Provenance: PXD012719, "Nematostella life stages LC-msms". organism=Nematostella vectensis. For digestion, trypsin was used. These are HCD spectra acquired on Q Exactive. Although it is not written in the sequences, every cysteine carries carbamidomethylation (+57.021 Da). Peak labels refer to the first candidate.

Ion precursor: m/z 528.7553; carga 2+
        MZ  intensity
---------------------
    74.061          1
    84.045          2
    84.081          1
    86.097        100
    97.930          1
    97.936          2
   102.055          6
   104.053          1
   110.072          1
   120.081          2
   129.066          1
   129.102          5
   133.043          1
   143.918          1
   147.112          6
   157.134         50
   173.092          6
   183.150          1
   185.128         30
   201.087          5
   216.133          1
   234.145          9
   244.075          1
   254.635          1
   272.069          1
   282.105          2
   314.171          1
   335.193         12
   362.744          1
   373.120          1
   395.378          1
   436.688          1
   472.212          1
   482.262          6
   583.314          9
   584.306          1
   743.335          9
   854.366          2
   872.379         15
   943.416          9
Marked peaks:
immonium T: 74.06
immonium E-H2O: 84.05
immonium K-NH3: 84.08
immonium L/I: 86.10
immonium E: 102.06
immonium F: 120.08
y1-H2O: 129.10
immonium C(cam): 133.04
y1: 147.11
a2: 157.13
AE-CO internal: 173.09
b2: 185.13
AE internal: 201.09
y2-H2O: 216.13
y2: 234.15
b3: 314.17
y3: 335.19
y7++: 436.69
y8++: 472.21
y4: 482.26
y5: 583.31
y6: 743.34
y7-H2O: 854.37
y7: 872.38
y8: 943.42
Top hit: LAECTFTSK
Estimated confidence: firm, 99%
PTMs: only the fixed ones | Chemical formula: C45H73N11O16S | Theoretical neutral mass: 1055.4957 Da | Precursor mass error: +0.3 ppm | Bonds covered: 8 of 8 | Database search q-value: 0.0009 | Precursor neutral mass: 1055.496 Da | Cleavage: one end was not made by the enzyme | Order not shown by the fragments: none